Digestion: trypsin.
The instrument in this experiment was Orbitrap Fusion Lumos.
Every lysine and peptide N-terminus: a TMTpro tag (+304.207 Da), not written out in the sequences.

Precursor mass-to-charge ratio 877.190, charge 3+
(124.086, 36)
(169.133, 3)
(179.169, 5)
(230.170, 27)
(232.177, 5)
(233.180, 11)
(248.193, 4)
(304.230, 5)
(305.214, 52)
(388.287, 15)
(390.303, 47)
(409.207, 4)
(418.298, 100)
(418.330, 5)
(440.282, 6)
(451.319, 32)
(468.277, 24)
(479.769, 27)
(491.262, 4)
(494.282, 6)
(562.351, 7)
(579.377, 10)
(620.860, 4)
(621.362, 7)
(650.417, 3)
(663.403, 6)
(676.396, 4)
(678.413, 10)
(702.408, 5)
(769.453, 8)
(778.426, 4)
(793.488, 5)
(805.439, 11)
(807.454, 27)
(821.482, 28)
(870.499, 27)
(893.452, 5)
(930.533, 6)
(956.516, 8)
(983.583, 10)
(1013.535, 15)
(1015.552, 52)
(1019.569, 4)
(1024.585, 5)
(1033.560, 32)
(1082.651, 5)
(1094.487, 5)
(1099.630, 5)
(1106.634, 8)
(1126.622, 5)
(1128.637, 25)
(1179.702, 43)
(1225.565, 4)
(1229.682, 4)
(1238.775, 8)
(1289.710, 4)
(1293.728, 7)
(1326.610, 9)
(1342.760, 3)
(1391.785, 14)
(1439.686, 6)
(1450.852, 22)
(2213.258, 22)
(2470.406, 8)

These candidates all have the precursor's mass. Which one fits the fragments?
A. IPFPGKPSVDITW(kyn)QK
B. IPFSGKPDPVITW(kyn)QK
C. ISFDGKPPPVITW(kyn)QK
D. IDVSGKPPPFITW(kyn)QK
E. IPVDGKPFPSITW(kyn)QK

(B)

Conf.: fairly high, 90%
Marked peaks: 418.298 b1, 305.214 whole tag, 390.303 a1, 1179.702 y7, 451.319 y1, 821.482 int. PFSGK, 870.499 y4, 1450.852 b8, 1391.785 y9, 579.377 y2, 983.583 y5, 769.453 y3, 1106.634 y14++, 1238.775 b6, 562.351 y2-NH3, 1082.651 y6, 702.408 int. GKPD, 409.207 int. PDPV